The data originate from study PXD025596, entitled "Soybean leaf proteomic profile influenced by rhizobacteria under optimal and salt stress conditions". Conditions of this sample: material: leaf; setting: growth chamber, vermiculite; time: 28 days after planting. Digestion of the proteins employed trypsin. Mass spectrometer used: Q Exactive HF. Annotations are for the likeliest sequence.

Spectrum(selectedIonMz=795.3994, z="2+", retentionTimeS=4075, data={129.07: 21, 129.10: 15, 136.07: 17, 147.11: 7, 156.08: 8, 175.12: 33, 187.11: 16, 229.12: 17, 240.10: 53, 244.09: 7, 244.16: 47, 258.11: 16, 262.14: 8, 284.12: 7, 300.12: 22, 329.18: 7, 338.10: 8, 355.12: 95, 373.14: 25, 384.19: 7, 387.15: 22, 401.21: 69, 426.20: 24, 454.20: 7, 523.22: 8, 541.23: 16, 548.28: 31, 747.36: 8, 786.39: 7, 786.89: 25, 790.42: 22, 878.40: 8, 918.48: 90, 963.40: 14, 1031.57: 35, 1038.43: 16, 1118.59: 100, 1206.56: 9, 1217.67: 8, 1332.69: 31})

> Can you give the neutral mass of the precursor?
1588.784 Da, the result of (m/z minus 1.00728) times 2.

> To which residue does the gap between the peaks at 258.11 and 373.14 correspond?
Delta = 115.03; match: aspartate (D) (residue mass 115.03).

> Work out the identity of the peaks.
| m/z | ion |
|---|---|
| 129.07 | internal GA |
| 175.12 | y1 |
| 187.11 | internal VS |
| 240.10 | b2-H2O |
| 244.09 | internal QD |
| 258.11 | b2 |
| 329.18 | internal SLGA |
| 355.12 | b3-H2O |
| 373.14 | b3 |
| 384.19 | y3-NH3 |
| 401.21 | y3 |
| 454.20 | b4-H2O |
| 541.23 | b5-H2O |
| 548.28 | y4 |
| 786.39 | prec-H2O(2+) |
| 786.89 | prec-NH3(2+) |
| 790.42 | y6 |
| 918.48 | y8 |
| 1031.57 | y9 |
| 1118.59 | y10 |
| 1217.67 | y11 |
| 1332.69 | y12 |

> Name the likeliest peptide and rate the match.
EQDVSLGANKFPER
Certainty: almost certain, 99%

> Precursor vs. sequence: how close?
The m/z calculates to 795.3995, so the error is -0.2 ppm.

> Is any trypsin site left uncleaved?
1 skipped, after K10.

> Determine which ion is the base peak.
Ion y10 is the peak at m/z 1118.59: the last 10 residues (SLGANKFPER), charge 1+.

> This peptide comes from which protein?
Uncharacterized protein (PIP1-10, A0A0R0LB64), residues 5 to 18 (other genes whose proteins hold it: 1).